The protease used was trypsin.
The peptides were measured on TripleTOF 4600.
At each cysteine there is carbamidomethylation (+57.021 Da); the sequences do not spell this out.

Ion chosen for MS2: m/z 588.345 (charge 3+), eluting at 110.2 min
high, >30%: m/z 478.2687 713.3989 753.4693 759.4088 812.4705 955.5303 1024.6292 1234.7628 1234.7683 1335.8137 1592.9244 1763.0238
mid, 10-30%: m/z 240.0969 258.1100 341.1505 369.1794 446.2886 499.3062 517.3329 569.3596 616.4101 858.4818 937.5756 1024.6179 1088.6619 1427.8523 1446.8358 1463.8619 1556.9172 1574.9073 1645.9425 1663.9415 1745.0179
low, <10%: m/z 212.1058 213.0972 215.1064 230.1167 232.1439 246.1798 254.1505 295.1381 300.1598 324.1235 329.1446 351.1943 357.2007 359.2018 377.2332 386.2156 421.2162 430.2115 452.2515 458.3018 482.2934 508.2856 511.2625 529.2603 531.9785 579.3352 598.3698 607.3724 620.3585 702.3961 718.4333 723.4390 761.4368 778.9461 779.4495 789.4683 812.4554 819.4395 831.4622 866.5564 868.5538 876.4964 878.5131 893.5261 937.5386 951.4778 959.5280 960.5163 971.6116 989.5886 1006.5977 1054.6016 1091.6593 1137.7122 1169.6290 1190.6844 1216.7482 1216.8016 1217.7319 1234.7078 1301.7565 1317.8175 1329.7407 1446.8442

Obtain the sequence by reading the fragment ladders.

The neutral mass calculated from the precursor m/z 588.345 and charge 3+ is 1762.013 Da.

y ladder, starting at 19.018 for water plus a proton, read from the C-terminus:
y2 246.1798: +227.1620 = a gap that may be K + V (this step gives no order)
y4 446.2886: +200.1088 = a gap that may be L/I + S, or T + V (this step gives no order)
y5 517.3329: +71.0443 = A
y6 616.4101: +99.0772 = V
y7 753.4693: +137.0592 = H
y8 866.5564: +113.0871 = L/I
y9 937.5756: +71.0192 = A
y10 1024.6179: +87.0423 = S
y11 1137.7122: +113.0943 = L/I
y12 1234.7628: +97.0506 = P
y13 1335.8137: +101.0509 = T
y14 1463.8619: +128.0482 = Q
y15 1592.9244: +129.0625 = E
y16 1663.9415: +71.0171 = A
Remaining mass between the last y ion and MH+: 99.08 = V

For the b series, read from the N-terminus and start from a proton (1.007):
b ion 300.1598: +299.1525 = a gap that may be L/I + W (this step gives no order)
b ion 529.2603: +229.1005 = a gap that may be Q + T (this step gives no order)

Partial sequence: VAEQTPLSALHVA[200.1088][227.1620]. Each L may be isoleucine.

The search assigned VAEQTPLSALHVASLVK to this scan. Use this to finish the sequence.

200.1088: SL, 200.116 by calculation
227.1620: VK, 227.163 by calculation
Calculated mass 1761.999 Da; observed 1762.013 Da.

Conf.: almost certain, 99%
What each peak is: 246.18 y2, 446.29 y4, 517.33 y5, 616.41 y6, 753.47 y7, 377.23 y7 2+, 866.56 y8, 937.58 y9, 1024.62 y10, 1137.71 y11, 569.36 y11 2+, 1234.76 y12, 1335.81 y13, 1463.86 y14, 1592.92 y15, 1663.94 y16, 300.16 b3, 529.26 b5, 759.41 b15 2+, 1006.60 y10-H2O, 1216.75 y12-H2O, 1217.73 y12-NH3, 1446.84 y14-NH3, 723.44 y14-H2O 2+, 1574.91 y15-H2O, 1645.94 y16-H2O, 240.10 int(EQ-H2O), 258.11 int(EQ), 329.14 int(AEQ)